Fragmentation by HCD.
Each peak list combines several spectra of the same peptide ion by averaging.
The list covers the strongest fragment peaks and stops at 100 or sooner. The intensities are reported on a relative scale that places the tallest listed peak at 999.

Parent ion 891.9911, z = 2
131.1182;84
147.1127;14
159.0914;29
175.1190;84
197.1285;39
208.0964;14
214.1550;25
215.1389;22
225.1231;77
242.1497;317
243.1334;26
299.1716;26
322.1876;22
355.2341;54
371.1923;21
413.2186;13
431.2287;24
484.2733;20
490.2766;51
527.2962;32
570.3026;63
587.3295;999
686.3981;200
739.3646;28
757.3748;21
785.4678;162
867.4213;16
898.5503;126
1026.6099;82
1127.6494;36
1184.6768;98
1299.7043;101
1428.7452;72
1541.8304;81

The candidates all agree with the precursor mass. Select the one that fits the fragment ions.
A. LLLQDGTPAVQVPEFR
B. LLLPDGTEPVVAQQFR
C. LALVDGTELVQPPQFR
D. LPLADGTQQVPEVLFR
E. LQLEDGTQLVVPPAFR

(E)

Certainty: 99%
Fragment matches:
| m/z | ion |
|---|---|
| 175.12 | y1 |
| 197.13 | internal-VP |
| 214.16 | a2 |
| 215.14 | internal-LE-CO |
| 225.12 | b2-NH3 |
| 242.15 | b2 |
| 243.13 | internal-LE |
| 322.19 | y2 |
| 355.23 | b3 |
| 371.19 | internal-QLE |
| 413.22 | internal-PPAF |
| 484.27 | b4 |
| 490.28 | y4 |
| 570.30 | y5-NH3 |
| 587.33 | y5 |
| 686.40 | y6 |
| 739.36 | b7-H2O |
| 757.37 | b7 |
| 785.47 | y7 |
| 867.42 | b8-H2O |
| 898.55 | y8 |
| 1026.61 | y9 |
| 1127.65 | y10 |
| 1184.68 | y11 |
| 1299.70 | y12 |
| 1428.75 | y13 |
| 1541.83 | y14 |